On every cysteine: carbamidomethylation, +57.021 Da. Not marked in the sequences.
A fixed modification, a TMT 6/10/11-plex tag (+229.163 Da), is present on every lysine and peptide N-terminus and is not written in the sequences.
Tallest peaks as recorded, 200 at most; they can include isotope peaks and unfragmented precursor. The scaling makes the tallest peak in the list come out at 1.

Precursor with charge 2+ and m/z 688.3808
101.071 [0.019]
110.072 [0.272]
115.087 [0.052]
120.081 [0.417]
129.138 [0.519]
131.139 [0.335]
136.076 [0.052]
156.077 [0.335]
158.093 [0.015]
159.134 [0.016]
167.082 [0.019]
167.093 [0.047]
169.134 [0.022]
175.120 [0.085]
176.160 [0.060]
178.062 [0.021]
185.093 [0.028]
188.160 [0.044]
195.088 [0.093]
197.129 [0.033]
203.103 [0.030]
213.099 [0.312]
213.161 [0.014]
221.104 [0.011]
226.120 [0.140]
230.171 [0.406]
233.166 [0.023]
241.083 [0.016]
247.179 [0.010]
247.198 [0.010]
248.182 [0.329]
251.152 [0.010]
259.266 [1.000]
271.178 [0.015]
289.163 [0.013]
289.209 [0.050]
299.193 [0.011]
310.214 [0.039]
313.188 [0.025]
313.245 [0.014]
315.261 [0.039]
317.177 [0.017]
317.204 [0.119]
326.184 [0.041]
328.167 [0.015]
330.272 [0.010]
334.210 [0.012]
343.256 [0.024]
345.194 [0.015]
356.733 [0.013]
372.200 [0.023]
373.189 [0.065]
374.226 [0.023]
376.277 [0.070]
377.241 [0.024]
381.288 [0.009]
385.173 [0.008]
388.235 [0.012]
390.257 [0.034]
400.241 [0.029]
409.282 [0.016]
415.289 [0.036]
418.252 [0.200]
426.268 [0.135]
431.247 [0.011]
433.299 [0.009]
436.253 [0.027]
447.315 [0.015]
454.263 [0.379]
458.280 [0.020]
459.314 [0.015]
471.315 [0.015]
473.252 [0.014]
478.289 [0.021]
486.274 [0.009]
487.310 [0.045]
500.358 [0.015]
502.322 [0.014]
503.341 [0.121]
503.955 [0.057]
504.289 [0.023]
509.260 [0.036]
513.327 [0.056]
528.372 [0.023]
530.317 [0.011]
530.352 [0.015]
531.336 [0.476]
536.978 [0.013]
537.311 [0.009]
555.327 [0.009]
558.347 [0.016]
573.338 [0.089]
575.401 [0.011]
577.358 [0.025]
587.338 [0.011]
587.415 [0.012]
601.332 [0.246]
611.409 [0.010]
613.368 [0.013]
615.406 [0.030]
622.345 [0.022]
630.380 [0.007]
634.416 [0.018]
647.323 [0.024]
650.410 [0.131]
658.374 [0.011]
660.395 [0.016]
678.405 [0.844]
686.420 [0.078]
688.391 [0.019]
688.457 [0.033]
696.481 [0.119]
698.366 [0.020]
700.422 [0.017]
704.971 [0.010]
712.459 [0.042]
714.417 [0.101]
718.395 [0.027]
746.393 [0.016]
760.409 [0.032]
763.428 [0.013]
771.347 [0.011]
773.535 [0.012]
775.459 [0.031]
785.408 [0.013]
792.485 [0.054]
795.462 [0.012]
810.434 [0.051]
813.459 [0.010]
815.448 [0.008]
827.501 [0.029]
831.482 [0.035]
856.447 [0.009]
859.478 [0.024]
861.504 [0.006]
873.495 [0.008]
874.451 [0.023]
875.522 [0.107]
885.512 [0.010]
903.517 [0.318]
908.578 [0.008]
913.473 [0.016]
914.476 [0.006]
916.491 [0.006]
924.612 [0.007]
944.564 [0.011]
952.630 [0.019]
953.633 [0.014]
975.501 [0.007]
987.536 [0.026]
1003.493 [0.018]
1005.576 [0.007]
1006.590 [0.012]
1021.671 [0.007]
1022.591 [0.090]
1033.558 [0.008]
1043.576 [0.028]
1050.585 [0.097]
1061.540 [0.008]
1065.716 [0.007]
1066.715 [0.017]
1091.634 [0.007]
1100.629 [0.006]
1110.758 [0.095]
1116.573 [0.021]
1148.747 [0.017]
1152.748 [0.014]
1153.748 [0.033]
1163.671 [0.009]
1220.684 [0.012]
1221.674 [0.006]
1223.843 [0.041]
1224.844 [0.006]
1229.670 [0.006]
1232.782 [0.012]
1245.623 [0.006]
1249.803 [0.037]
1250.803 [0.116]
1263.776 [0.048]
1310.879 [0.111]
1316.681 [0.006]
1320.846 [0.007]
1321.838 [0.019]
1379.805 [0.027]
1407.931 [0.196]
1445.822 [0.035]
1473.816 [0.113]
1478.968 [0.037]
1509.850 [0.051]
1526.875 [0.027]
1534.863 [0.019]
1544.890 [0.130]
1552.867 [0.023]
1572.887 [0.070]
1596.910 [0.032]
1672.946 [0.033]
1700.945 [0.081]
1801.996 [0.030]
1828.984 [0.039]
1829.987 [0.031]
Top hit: STIFPQFIGH (0.99)
Modified residues: only the fixed ones
Chemical formula: C63[13C]4H99N14[15N]O16
Error: -2.1 ppm
Protein's organism: Bacillus subtilis
Neutral mass: 1374.747 Da
Peptide ends: one end was not made by the enzyme
Peak labels: 678.405: b4+, 129.138: tag reporter, 531.336: b3+, 120.081: immonium F, 230.171: whole tag, 131.139: tag reporter, 156.077: y1+, 903.517: b6+, 213.099: y2+, 110.072: immonium H, 418.252: b2+, 650.410: a4+, 503.341: a3+, 317.204: b1+, 875.522: a6+, 1050.585: b7+, 195.088: y2-H2O+, 1022.591: a7+, 373.189: int(FPQ), 513.327: b3-H2O+, 289.209: a1+, 326.184: y3+, 390.257: a2+, 775.459: b5+, 400.241: b2-H2O+, 698.366: y6+, 101.071: immonium Q, 660.395: b4-H2O+, 473.252: y4+, 1220.684: b9+, 885.512: b6-H2O+, 1163.671: b8+, 486.274: int(IFPQ), 1033.558: b7-NH3+

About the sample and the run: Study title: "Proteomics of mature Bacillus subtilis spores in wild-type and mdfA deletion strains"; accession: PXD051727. This sample is of Bacillus subtilis PY79 origin. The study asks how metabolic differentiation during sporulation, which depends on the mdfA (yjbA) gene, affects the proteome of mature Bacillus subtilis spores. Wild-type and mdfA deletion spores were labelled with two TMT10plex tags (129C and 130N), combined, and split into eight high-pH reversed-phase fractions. Conditions of this sample: strain: PY79; material: mature spores; extract: high pH reversed-phase peptide fraction; fraction: 7. The digesting enzyme was trypsin. Data were collected on Orbitrap Fusion.